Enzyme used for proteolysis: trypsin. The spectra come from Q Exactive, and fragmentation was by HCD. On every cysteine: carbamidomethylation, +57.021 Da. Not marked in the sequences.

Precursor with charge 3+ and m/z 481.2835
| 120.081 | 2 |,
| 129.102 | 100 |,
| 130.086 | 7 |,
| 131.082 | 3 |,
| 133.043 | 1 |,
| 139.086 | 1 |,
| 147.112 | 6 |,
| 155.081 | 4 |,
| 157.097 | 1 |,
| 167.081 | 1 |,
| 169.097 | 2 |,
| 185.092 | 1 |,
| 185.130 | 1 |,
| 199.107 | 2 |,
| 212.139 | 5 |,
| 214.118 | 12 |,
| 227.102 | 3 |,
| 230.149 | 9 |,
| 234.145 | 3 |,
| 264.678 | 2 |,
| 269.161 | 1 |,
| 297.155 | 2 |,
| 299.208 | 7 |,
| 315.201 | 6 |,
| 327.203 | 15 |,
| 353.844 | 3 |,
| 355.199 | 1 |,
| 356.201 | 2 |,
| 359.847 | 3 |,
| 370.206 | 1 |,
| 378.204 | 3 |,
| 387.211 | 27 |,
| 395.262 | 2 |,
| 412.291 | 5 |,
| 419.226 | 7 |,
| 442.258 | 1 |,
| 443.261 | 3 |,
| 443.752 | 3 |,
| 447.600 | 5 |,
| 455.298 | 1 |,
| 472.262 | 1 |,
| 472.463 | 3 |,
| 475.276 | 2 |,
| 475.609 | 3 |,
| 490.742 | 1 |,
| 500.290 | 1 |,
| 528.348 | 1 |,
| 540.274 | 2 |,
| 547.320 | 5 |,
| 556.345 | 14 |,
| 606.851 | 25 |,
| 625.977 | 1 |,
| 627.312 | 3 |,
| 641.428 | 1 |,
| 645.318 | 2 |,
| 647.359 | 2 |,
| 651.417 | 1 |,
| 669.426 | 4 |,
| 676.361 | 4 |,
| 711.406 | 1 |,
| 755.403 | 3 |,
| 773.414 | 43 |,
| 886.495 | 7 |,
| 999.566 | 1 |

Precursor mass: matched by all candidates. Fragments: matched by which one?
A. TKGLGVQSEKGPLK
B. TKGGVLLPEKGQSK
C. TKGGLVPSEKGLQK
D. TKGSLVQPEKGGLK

Candidate B: TKGGVLLPEKGQSK.

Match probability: 99%
Peak labels: [(147.112, "y1"), (234.145, "y2"), (419.226, "y4"), (547.320, "y5"), (676.361, "y6"), (773.414, "y7"), (387.211, "y7++"), (886.495, "y8"), (443.752, "y8++"), (500.290, "y9++"), (606.851, "y12++"), (447.600, "y13+++"), (230.149, "b2"), (443.261, "b5"), (556.345, "b6"), (669.426, "b7"), (129.102, "y1-H2O"), (130.086, "y1-NH3"), (755.403, "y7-H2O"), (378.204, "y7-H2O++"), (212.139, "b2-H2O"), (269.161, "b3-H2O"), (651.417, "b7-H2O"), (528.348, "a6"), (475.276, "precursor-H2O+++"), (475.609, "precursor-NH3+++"), (157.097, "int. GV"), (199.107, "int. PE-CO"), (214.118, "int. GGV"), (227.102, "int. PE"), (327.203, "int. GGVL"), (355.199, "int. PEK"), (540.274, "int. PEKGQ"), (627.312, "int. PEKGQS")]